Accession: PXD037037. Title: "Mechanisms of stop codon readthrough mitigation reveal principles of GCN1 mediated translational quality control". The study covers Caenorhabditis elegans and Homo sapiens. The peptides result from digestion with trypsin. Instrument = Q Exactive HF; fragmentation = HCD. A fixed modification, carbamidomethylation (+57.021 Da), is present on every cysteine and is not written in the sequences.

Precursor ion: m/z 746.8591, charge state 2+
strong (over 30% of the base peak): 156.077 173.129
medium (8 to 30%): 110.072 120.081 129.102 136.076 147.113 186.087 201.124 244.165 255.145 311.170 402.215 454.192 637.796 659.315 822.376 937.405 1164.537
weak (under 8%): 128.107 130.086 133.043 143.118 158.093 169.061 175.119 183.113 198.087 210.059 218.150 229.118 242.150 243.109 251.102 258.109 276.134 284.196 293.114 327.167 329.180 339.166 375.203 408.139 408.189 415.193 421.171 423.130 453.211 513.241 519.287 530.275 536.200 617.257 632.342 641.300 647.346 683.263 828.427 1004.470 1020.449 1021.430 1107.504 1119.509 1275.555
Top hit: SIQGGLDYEQFVH
Est. probability: 99%
Modifications: none
Formula: C67H97N17O22
Monoisotopic mass: 1491.6994 Da
Mass error: +2.8 ppm
Bonds covered: 10 of 12
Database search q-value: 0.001
Protein match: Spectrin alpha chain (spc-1, Q21408)
Neutral mass: 1491.704 Da
Order taken from the database: S1-I2, G5-L6
Peak identities: imm. H = 110.072, imm. F = 120.081, imm. Y = 136.076, y1 = 156.077, internal-QG-CO = 158.093, a2 = 173.129, b2-H2O = 183.113, internal-QG = 186.087, b2 = 201.124, internal-LD = 229.118, internal-IQ = 242.150, internal-QGG = 243.109, y2 = 255.145, internal-EQ = 258.109, internal-QF = 276.134, internal-YE = 293.114, b3-H2O = 311.170, b3 = 329.180, internal-QFV = 375.203, y3 = 402.215, internal-DYE = 408.139, internal-YEQ = 421.171, y4-NH3 = 513.241, y4 = 530.275, internal-DYEQ = 536.200, y11-H2O++ = 637.796, y5-H2O = 641.300, y5 = 659.315, y6 = 822.376, y7 = 937.405, y9 = 1107.504, y10 = 1164.537, y11-NH3 = 1275.555